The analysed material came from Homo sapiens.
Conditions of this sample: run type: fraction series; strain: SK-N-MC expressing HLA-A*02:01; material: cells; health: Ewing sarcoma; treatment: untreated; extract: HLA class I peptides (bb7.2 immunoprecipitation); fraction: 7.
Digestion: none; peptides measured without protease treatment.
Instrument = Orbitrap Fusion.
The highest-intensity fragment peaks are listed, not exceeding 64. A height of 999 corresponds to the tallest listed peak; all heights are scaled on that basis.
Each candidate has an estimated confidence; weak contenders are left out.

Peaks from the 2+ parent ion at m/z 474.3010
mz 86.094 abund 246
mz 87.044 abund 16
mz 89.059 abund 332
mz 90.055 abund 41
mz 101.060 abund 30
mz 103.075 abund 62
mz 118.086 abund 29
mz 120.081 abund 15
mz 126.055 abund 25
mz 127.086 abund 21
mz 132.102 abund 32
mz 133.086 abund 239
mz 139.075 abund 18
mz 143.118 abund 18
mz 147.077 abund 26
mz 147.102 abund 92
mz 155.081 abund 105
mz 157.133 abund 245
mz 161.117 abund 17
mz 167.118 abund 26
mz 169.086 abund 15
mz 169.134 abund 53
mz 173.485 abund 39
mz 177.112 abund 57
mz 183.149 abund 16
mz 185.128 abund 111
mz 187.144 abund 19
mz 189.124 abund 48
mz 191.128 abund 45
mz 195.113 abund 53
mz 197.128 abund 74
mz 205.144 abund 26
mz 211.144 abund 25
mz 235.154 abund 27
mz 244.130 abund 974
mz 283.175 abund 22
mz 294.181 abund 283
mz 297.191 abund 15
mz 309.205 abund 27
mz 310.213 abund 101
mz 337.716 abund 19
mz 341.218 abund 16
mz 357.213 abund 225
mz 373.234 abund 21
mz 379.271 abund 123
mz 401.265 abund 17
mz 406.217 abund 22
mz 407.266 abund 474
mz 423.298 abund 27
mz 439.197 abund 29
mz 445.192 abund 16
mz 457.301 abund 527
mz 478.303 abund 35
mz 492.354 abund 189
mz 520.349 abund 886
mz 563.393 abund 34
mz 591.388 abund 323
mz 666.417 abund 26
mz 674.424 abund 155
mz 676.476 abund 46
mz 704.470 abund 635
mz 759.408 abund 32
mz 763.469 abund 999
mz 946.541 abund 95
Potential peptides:
#1 ALPPVLLPGA (very high)
Formula: C46H78N10O11; Bond coverage: 7 of 9; Protein: Transmembrane emp24 domain-containing protein 5 (TMED5, Q9Y3A6); Location: 16-25; Species: Homo sapiens; Observed mass: 946.587 Da; Residues the ladder does not order: A1-L2, P4-V5
Matched peaks: imm(L/I) 86.09 | y1 90.06 | PG-CO internal 127.09 | y2 147.08 | PG internal 155.08 | a2 157.13 | b2-H2O 167.12 | PV-CO internal 169.13 | LP-CO internal 183.15 | b2 185.13 | PP internal 195.11 | PV internal 197.13 | LP internal 211.14 | y3 244.13 | PPV internal 294.18 | PVL internal 310.21 | y4 357.21 | LPPV internal 407.27 | PVLL internal 423.30 | b5 478.30 | PPVLL internal 520.35 | a6 563.39 | b6 591.39 | y7 666.42 | a7 676.48 | b7 704.47 | y8 763.47